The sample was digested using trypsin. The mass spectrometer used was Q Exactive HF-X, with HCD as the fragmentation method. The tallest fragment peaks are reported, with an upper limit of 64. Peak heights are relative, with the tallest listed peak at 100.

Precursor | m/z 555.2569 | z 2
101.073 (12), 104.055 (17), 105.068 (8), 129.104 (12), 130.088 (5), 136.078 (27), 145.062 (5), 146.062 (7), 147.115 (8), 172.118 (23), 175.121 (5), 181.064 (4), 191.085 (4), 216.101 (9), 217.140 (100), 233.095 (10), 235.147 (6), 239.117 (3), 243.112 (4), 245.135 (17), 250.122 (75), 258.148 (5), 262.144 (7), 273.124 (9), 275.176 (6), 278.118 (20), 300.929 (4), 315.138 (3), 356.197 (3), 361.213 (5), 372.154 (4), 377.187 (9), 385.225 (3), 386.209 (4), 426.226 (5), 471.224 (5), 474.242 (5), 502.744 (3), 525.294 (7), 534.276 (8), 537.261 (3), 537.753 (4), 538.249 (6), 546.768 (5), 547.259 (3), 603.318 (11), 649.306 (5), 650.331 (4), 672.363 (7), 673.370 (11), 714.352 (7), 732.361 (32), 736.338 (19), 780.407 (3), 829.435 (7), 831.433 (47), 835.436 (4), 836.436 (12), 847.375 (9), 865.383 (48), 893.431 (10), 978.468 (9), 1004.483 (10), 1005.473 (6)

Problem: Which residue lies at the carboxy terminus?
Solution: Lysine, K.

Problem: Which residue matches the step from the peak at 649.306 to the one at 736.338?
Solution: That is a gap of 87.032, so it matches serine (S) (residue mass 87.032).

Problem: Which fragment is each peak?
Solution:
101.073  imm. Q
104.055  imm. M
129.104  y1-H2O
130.088  y1-NH3
147.115  y1
217.140  a2
245.135  b2
258.148  y2-NH3
275.176  y2
385.225  y3-H2O
386.209  y3-NH3
534.276  y4
649.306  y5
736.338  y6
847.375  y7-H2O
865.383  y7
978.468  y8

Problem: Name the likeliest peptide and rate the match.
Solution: MIESDMQQK, 90%
Probable second peptide in the scan: NYVENQVDK (2+), giving y2 262.144, b2 278.118, y3 361.213, b3 377.187, y5 603.318, y6 732.361, y7 831.433